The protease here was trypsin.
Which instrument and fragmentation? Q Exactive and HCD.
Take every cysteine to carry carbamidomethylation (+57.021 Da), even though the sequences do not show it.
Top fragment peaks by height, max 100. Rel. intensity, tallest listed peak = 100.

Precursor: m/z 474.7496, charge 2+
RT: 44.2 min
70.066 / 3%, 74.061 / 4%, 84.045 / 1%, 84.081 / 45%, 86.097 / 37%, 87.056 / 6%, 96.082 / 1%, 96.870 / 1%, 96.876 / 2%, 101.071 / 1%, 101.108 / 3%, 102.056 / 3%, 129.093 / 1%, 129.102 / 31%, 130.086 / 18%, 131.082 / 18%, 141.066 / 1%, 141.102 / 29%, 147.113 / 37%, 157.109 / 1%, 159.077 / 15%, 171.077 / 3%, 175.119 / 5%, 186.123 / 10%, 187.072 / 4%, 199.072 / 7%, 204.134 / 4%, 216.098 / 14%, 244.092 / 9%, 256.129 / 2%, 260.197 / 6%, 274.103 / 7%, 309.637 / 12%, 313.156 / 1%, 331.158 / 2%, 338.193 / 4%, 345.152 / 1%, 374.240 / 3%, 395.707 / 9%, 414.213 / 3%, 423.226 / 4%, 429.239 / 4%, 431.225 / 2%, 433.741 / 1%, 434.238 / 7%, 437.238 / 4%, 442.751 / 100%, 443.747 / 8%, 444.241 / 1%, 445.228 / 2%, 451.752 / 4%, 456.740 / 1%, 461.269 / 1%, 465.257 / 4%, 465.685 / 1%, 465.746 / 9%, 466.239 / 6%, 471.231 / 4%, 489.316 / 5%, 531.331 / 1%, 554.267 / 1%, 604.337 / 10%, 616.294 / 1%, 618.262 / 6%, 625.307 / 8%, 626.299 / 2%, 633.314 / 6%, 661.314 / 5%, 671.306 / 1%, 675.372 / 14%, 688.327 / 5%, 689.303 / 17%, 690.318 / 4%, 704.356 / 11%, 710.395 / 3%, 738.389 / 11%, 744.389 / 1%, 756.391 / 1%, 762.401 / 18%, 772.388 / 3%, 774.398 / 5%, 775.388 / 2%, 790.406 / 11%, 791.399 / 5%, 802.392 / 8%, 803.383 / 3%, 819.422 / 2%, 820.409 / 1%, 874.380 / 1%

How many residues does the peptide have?
8 residues.

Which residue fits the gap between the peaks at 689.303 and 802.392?
They sit 113.089 apart, and that matches leucine or isoleucine (L/I) (residue mass 113.084).

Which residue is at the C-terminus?
Lysine, symbol K.

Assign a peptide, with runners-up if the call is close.
RQEGM[Oxidation]ALK
Probability: 98%

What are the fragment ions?
84.045 [immonium E-H2O], 84.081 [immonium K-NH3], 86.097 [immonium L/I], 101.071 [immonium Q], 101.108 [immonium K], 102.056 [immonium E], 129.102 [y1-H2O], 130.086 [y1-NH3], 147.113 [y1], 260.197 [y2], 309.637 [b5(2+)], 345.152 [b6(2+)], 414.213 [b3], 442.751 [precursor-CH4SO(2+)], 465.746 [precursor-H2O(2+)], 466.239 [precursor-NH3(2+)], 471.231 [b4], 554.267 [b5-CH4SO], 618.262 [b5], 625.307 [b6-CH4SO], 689.303 [b6], 738.389 [b7-CH4SO], 774.398 [a7], 802.392 [b7]

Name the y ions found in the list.
y1 and y2.

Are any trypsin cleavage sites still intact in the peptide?
No cut occurred after R1, so the count is 1.

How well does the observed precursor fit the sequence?
The m/z calculates to 474.7502, so the error is -1.3 ppm.

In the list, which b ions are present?
b3, b4, b5, b6 and b7.